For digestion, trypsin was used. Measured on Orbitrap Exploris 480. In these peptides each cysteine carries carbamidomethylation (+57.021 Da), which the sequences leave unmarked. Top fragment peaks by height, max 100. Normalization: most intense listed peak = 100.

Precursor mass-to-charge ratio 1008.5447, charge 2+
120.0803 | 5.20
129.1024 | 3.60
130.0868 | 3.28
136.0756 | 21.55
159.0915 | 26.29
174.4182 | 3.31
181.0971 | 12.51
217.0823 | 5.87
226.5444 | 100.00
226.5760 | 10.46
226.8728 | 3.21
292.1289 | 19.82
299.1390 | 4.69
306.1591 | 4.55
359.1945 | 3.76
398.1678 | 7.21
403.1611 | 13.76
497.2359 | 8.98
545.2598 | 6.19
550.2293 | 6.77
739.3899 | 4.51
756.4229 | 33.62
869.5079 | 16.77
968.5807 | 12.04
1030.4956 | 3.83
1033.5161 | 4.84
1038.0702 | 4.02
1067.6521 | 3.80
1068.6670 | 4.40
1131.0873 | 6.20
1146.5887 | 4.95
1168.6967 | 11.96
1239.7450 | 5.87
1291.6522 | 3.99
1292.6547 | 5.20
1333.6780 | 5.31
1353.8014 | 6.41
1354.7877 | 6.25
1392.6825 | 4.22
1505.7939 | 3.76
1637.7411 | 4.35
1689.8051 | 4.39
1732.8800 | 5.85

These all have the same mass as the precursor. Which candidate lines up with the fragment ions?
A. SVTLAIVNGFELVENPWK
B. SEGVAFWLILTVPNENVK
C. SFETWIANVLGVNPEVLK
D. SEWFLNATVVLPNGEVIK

Answer: D
In terms of matched b and y ions, the counts are 0 for A, 2 for B, 2 for C and 9 for D.

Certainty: 99%
Annotated peaks: 120.0803 = imm(F) | 129.1024 = y1-H2O | 130.0868 = y1-NH3 | 159.0915 = imm(W) | 217.0823 = b2 | 398.1678 = PNGE internal | 403.1611 = b3 | 497.2359 = PNGEV internal | 550.2293 = b4 | 739.3899 = y7-NH3 | 756.4229 = y7 | 869.5079 = y8 | 968.5807 = y9 | 1030.4956 = b9-H2O | 1067.6521 = y10 | 1168.6967 = y11 | 1239.7450 = y12